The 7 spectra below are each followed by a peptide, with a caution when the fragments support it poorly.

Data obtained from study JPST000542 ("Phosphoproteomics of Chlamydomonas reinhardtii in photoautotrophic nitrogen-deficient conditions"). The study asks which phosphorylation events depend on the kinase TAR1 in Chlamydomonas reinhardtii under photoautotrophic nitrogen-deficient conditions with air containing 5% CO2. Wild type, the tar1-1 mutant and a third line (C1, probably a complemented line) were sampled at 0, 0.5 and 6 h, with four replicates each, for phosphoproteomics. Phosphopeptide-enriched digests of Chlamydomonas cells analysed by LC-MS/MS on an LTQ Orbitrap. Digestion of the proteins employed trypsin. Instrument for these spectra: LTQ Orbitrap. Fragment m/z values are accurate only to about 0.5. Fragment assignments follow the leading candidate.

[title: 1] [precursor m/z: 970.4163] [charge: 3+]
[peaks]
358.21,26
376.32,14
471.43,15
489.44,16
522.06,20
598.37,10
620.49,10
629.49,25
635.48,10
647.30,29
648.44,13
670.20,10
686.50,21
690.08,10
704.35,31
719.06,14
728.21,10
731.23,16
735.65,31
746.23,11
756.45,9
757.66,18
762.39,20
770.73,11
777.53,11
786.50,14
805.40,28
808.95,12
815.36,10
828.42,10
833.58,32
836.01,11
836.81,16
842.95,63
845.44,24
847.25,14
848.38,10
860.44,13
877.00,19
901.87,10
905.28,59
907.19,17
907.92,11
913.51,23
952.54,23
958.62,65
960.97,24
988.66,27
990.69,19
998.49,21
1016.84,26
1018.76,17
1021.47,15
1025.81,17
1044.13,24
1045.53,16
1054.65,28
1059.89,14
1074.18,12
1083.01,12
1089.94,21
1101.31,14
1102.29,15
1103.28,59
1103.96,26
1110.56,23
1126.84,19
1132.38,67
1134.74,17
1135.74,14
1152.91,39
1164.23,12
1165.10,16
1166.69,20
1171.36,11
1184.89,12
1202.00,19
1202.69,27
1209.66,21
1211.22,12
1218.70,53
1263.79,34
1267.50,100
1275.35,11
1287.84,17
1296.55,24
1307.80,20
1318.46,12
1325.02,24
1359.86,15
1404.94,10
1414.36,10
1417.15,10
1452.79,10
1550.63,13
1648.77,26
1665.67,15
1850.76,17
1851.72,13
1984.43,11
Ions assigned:
| m/z | ion |
|---|---|
| 358.21 | y4-H2O |
| 376.32 | y4 |
| 489.44 | y5 |
| 647.30 | y7 |
| 648.44 | y7 M+1 |
| 690.08 | b7 |
| 704.35 | y8 |
| 762.39 | b9-H3PO4 |
| 833.58 | b18 2+ |
| 860.44 | b9 |
| 877.00 | b21-H3PO4 2+ |
| 913.51 | y11-H2O or b10-H2O |
| 952.54 | b22-H2O 2+ |
| 988.66 | y12 |
| 1025.81 | y25 2+ |
| 1054.65 | b26-H3PO4 2+ |
| 1083.01 | b27-H3PO4 2+ |
| 1103.28 | b26 2+ |
| 1110.56 | y27 2+ |
| 1132.38 | b27 2+ |
| 1166.69 | b28-H2O 2+ |
| 1202.00 | b29-H2O 2+ |
| 1211.22 | b29 2+ |
| 1218.70 | b30-H3PO4 2+ |
| 1267.50 | b30 2+ |
| 1550.63 | b17 |
| 1665.67 | b18 |
| 1850.76 | b21 |
| 1851.72 | b21 M+1 |
First choice: SGYGS[+79.9663]ASGLASM[+15.9949]GEAGADGGAAGGGLGSALGGSR
Confidence in the match: 40%
Other contenders: S[+79.9663]GYGSASGLASM[+15.9949]GEAGADGGAAGGGLGSALGGSR [30%]; SGYGSAS[+79.9663]GLASM[+15.9949]GEAGADGGAAGGGLGSALGGSR [15%]
Positional isomers that this scan does not fully resolve.

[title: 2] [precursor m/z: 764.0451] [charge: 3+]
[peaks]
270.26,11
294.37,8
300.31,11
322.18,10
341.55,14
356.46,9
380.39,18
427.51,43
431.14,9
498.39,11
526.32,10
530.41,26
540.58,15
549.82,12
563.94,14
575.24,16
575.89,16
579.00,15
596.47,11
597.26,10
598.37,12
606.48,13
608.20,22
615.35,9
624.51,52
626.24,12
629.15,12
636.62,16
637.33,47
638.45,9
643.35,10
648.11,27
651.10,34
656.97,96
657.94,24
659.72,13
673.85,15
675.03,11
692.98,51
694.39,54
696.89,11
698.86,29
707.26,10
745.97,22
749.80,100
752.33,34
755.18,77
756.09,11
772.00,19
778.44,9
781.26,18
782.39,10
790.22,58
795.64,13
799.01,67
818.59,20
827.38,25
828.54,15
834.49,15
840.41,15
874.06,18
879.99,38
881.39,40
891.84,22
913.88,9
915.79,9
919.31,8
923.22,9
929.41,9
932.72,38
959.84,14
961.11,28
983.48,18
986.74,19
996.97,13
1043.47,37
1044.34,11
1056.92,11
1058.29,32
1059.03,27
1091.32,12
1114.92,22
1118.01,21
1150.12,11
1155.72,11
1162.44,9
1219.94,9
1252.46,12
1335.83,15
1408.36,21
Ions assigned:
| m/z | ion |
|---|---|
| 270.26 | b2 |
| 579.00 | y10 2+ |
| 596.47 | y6-H3PO4 |
| 624.51 | b11 2+ |
| 637.33 | y5 |
| 638.45 | y5 M+1 |
| 656.97 | b12-H3PO4 2+ |
| 694.39 | y6 |
| 696.89 | b12-H2O 2+ |
| 749.80 | b14-H3PO4 2+ |
| 778.44 | b15-H3PO4 2+ |
| 799.01 | b14 2+ |
| 818.59 | y15-H3PO4 2+ or b15-H2O 2+ |
| 827.38 | b15 2+ or b16-H3PO4 2+ |
| 932.72 | b17 2+ |
| 1043.47 | y9 |
| 1044.34 | y9 M+1 |
| 1058.29 | b19 2+ |
First choice: RLSVTLPS[+79.9663]SLLYGEGPLT[+79.9663]AR
Confidence in the match: 55%
Other contenders: RLSVTLPSS[+79.9663]LLYGEGPLT[+79.9663]AR [35%]
Positional isomers that this scan does not fully resolve.

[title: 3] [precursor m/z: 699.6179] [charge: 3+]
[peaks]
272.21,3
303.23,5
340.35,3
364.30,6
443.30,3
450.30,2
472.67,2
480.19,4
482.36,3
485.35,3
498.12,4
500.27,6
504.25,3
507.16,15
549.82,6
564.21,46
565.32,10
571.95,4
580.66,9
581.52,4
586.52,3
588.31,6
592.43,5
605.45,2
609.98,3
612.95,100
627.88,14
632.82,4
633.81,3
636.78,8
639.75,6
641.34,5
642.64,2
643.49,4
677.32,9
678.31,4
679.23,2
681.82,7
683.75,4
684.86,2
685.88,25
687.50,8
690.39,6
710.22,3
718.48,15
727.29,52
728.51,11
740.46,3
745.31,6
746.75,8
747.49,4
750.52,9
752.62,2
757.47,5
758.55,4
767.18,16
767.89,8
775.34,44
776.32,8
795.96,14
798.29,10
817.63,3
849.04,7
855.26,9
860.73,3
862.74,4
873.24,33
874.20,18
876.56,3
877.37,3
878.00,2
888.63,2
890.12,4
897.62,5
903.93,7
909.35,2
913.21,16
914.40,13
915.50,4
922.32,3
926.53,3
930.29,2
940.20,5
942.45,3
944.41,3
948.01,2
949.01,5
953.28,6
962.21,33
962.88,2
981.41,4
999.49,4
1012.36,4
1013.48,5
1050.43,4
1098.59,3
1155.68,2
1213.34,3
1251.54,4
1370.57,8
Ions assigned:
| m/z | ion |
|---|---|
| 507.16 | y5 |
| 564.21 | y6 |
| 565.32 | y6 M+1 |
| 612.95 | y14 2+ |
| 636.78 | b15-H3PO4 2+ |
| 685.88 | b15 2+ |
| 710.22 | y7-NH3 |
| 718.48 | b16-H3PO4 2+ |
| 727.29 | y7 |
| 745.31 | b6 |
| 746.75 | b17-H3PO4 2+ |
| 750.52 | y17 2+ |
| 767.18 | b16 2+ |
| 775.34 | b18-H3PO4 2+ or b8-H3PO4 |
| 795.96 | b17 2+ |
| 798.29 | y8 |
| 855.26 | b8-H2O |
| 873.24 | b8 |
| 874.20 | b8 M+1 |
| 877.37 | b20-H3PO4 2+ |
| 913.21 | b21-H3PO4 2+ |
| 949.01 | y20 2+ |
| 962.21 | b21 2+ |
| 1370.57 | b15 |
First choice: SLS[+79.9663]TEM[+15.9949]GAPGAGGSAYGGM[+15.9949]GAR
Confidence in the match: 60%
Other contenders: SLST[+79.9663]EM[+15.9949]GAPGAGGSAYGGM[+15.9949]GAR [25%]; S[+79.9663]LSTEM[+15.9949]GAPGAGGSAYGGM[+15.9949]GAR [15%]
Positional isomers that this scan does not fully resolve.

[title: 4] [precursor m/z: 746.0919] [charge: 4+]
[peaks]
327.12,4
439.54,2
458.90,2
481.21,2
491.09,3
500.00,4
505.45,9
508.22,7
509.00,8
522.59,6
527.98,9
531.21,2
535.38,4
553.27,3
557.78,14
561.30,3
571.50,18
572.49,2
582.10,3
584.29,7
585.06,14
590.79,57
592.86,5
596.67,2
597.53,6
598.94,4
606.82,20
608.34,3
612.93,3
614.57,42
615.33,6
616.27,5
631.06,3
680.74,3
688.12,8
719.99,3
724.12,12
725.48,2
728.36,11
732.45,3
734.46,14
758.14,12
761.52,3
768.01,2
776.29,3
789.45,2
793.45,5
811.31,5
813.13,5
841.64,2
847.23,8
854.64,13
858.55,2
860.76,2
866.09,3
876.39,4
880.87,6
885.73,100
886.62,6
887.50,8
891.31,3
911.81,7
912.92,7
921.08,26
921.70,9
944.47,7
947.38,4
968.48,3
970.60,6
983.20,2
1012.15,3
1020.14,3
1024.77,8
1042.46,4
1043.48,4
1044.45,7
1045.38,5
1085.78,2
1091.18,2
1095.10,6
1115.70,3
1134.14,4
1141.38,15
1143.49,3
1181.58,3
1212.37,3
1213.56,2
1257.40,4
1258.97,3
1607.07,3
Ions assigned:
| m/z | ion |
|---|---|
| 557.78 | b11-H3PO4 2+ |
| 571.50 | b10 2+ |
| 585.06 | y17-H2O 3+ or y17-NH3 3+ |
| 590.79 | y17 3+ |
| 614.57 | y18 3+ |
| 734.46 | b14 2+ |
| 758.14 | y14 2+ |
| 793.45 | y15 2+ |
| 885.73 | y17 2+ |
| 921.08 | y18 2+ |
| 944.47 | b9-H3PO4 |
| 970.60 | y19 2+ |
| 1042.46 | b9 |
| 1134.14 | y22-H3PO4 2+ |
| 1141.38 | b10 |
| 1212.37 | b11 |
| 1213.56 | b11 M+1 |
First choice: SAS[+79.9663]PPPT[+79.9663]PFVAPSAVNQDVVSAFEAAHK
Confidence in the match: 55%
Other contenders: S[+79.9663]AS[+79.9663]PPPTPFVAPSAVNQDVVSAFEAAHK [20%]; S[+79.9663]ASPPPT[+79.9663]PFVAPSAVNQDVVSAFEAAHK [15%]
Positional isomers that this scan does not fully resolve.

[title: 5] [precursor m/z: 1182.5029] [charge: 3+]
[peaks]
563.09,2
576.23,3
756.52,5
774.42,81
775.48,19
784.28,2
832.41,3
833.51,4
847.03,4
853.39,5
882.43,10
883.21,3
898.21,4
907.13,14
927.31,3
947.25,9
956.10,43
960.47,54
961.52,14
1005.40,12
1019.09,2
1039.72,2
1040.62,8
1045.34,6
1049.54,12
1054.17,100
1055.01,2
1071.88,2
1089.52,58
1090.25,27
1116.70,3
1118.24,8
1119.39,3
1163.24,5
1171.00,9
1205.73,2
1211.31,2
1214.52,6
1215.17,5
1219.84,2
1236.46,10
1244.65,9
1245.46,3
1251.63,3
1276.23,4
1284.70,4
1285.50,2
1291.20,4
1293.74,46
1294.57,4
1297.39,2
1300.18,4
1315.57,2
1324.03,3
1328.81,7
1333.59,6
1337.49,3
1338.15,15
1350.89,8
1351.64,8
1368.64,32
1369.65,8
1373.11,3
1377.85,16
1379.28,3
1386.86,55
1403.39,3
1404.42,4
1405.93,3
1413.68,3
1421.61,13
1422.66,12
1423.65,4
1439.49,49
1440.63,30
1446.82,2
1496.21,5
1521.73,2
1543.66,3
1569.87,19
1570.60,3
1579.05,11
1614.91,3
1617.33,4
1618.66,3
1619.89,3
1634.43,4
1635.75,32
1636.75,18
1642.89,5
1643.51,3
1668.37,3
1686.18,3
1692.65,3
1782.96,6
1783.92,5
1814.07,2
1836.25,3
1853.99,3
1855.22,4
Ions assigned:
| m/z | ion |
|---|---|
| 576.23 | y4 |
| 774.42 | y6 |
| 775.48 | y6 M+1 |
| 832.41 | b8 |
| 833.51 | y14-H3PO4 2+ |
| 882.43 | y14 2+ |
| 907.13 | y15-H3PO4 2+ |
| 956.10 | y15 2+ |
| 960.47 | y7 |
| 961.52 | y7 M+1 |
| 1005.40 | y16 2+ or b20-H3PO4 2+ |
| 1040.62 | y18-H3PO4 2+ |
| 1054.17 | y17 2+ |
| 1089.52 | y8 |
| 1171.00 | y19 2+ |
| 1214.52 | y20 2+ |
| 1236.46 | y9 |
| 1244.65 | b24-H3PO4 2+ |
| 1293.74 | b24 2+ |
| 1300.18 | y22 2+ |
| 1351.64 | b13-NH3 |
| 1368.64 | b13 |
| 1369.65 | b13 M+1 |
| 1373.11 | y24-H3PO4 2+ |
| 1377.85 | b25-H2O 2+ |
| 1386.86 | b25 2+ |
| 1421.61 | b14-H2O or y11-NH3 |
| 1439.49 | b14 |
| 1440.63 | b14 M+1 |
| 1446.82 | y25-H3PO4 2+ |
| 1569.87 | b28-H2O 2+ |
| 1579.05 | b28 2+ |
| 1635.75 | b16 |
| 1636.75 | b16 M+1 |
| 1686.18 | b30 2+ |
| 1692.65 | y13 |
| 1853.99 | b18 |
First choice: LGGSQLM[+15.9949]EDGNSYAPVFAS[+79.9663]SDSFEWPTWQSR
Confidence in the match: 55%
Other contenders: LGGSQLM[+15.9949]EDGNSYAPVFASS[+79.9663]DSFEWPTWQSR [30%]; LGGSQLM[+15.9949]EDGNSYAPVFASSDS[+79.9663]FEWPTWQSR [15%]
Positional isomers that this scan does not fully resolve.

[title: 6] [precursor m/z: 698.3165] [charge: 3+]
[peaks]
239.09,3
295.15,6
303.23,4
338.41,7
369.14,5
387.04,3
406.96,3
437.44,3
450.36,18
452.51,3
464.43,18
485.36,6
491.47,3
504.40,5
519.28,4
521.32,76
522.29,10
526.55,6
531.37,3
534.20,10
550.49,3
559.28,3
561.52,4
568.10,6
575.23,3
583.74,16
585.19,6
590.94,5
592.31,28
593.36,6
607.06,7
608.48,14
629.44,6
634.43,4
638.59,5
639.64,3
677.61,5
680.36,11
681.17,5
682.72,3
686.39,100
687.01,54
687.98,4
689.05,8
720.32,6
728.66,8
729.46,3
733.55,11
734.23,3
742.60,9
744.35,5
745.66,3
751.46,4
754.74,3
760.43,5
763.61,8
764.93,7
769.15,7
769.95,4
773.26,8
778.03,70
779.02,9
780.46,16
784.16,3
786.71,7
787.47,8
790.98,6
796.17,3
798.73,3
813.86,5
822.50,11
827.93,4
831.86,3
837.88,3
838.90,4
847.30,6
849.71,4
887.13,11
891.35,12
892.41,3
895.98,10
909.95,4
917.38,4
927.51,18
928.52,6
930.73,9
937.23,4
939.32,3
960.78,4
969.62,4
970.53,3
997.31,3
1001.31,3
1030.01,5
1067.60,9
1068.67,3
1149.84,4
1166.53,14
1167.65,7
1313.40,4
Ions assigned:
| m/z | ion |
|---|---|
| 303.23 | y2 |
| 450.36 | y3 |
| 464.43 | y8 2+ |
| 485.36 | b10-H3PO4 2+ |
| 521.32 | y4 |
| 522.29 | y4 M+1 |
| 534.20 | b10 2+ |
| 583.74 | b11 2+ |
| 592.31 | y5 |
| 593.36 | y5 M+1 |
| 608.48 | b12-H3PO4 2+ |
| 742.60 | b14-H2O 2+ |
| 763.61 | y14 2+ |
| 778.03 | b15-H2O 2+ |
| 780.46 | y7 |
| 822.50 | b16 2+ |
| 827.93 | y15 2+ |
| 887.13 | b17-H2O 2+ |
| 895.98 | b17 2+ |
| 927.51 | y8 |
| 928.52 | y8 M+1 |
| 969.62 | b10-H3PO4 |
| 970.53 | b10-H3PO4 M+1 |
| 1067.60 | b10 |
| 1166.53 | b11 |
| 1167.65 | b11 M+1 |
First choice: ALS[+79.9663]SELNSNAVFSTAAM[+15.9949]QR
Confidence in the match: 65%
Other contenders: ALSS[+79.9663]ELNSNAVFSTAAM[+15.9949]QR [30%]
Positional isomers that this scan does not fully resolve.

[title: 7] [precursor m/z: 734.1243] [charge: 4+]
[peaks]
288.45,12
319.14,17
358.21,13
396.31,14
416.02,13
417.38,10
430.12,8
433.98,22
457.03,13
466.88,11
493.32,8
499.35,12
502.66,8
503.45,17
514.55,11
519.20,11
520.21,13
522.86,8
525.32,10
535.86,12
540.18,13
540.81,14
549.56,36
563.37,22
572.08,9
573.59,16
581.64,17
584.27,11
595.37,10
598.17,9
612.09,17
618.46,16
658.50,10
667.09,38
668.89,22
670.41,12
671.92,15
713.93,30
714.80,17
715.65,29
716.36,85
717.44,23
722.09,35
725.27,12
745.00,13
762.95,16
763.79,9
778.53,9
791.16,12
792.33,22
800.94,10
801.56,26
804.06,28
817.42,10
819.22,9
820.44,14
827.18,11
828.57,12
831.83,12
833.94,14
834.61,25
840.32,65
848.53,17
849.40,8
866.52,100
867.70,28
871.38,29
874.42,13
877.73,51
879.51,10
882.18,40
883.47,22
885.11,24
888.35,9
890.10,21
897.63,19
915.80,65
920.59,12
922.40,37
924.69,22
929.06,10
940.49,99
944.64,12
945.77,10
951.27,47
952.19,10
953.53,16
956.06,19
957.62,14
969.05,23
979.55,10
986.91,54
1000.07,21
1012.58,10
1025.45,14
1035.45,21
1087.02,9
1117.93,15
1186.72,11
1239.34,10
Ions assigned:
| m/z | ion |
|---|---|
| 667.09 | y13 2+ |
| 716.36 | y14 2+ |
| 745.00 | y15 2+ |
| 801.56 | b15 2+ |
| 866.52 | y8 |
| 867.70 | y8 M+1 |
| 929.06 | b19-H3PO4 2+ |
| 979.55 | y9 |
| 1239.34 | b25-H3PO4 2+ |
First choice: [+42.0106]-M[+15.9949]LLS[+79.9663]PVSASSSC[+57.0215]SGVAPANIPPLLSVLK
Confidence in the match: 30%
Other contenders: [+42.0106]-M[+15.9949]LLSPVS[+79.9663]ASSSC[+57.0215]SGVAPANIPPLLSVLK [15%]; [+42.0106]-M[+15.9949]LLSPVSASS[+79.9663]SC[+57.0215]SGVAPANIPPLLSVLK [15%]; [+42.0106]-M[+15.9949]LLSPVSASSS[+79.9663]C[+57.0215]SGVAPANIPPLLSVLK [15%]
Positional isomers that this scan does not fully resolve.